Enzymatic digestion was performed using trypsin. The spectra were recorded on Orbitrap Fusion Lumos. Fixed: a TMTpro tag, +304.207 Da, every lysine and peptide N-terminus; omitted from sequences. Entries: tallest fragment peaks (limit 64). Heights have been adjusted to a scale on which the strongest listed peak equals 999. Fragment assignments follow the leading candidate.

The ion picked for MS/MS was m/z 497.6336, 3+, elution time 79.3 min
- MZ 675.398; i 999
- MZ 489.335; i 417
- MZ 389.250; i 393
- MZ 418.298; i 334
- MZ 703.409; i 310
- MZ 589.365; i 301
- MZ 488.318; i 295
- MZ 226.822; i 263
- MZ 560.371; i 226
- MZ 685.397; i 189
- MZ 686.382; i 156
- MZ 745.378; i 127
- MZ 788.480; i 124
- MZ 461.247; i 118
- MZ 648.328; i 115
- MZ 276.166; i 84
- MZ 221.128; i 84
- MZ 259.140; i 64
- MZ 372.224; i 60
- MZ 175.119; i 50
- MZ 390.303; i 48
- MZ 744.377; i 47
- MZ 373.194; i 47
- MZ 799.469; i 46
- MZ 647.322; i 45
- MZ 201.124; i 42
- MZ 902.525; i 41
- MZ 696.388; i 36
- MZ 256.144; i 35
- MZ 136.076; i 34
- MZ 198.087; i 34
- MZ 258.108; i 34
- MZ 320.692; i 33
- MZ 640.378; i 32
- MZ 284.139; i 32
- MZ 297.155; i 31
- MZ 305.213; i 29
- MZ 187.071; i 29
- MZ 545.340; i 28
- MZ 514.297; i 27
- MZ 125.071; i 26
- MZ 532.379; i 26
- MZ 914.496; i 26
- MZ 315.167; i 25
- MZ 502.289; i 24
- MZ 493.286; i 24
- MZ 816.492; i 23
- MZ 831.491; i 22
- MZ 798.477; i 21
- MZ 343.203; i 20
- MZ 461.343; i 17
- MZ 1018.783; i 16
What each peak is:
175.119: y1
187.071: internal AD
201.124: internal TV
258.108: internal AAD
259.140: y2-NH3
276.166: y2
297.155: internal NTV-H2O
305.213: intact tag
315.167: internal NTV
343.203: y6-H2O^2
372.224: y3-NH3
389.250: y3
390.303: a1
418.298: b1
461.343: a2
488.318: y4
489.335: b2
532.379: a3
560.371: b3
589.365: y5
675.398: b4
685.397: y6-H2O
686.382: y6-NH3
703.409: y6
788.480: b5
798.477: y7-H2O
799.469: y7-NH3
816.492: y7
902.525: b6
914.496: y8-NH3
Leading candidate: LAADLNTVLTR [99%]
PTMs: only the fixed ones; Formula: C59[13C]7H116N16[15N]2O20; Calculated monoisotopic mass: 1489.8789 Da; Precursor mass error: +0.1 ppm; Explained intensity: 78%; Cleavages seen: 10 of 10; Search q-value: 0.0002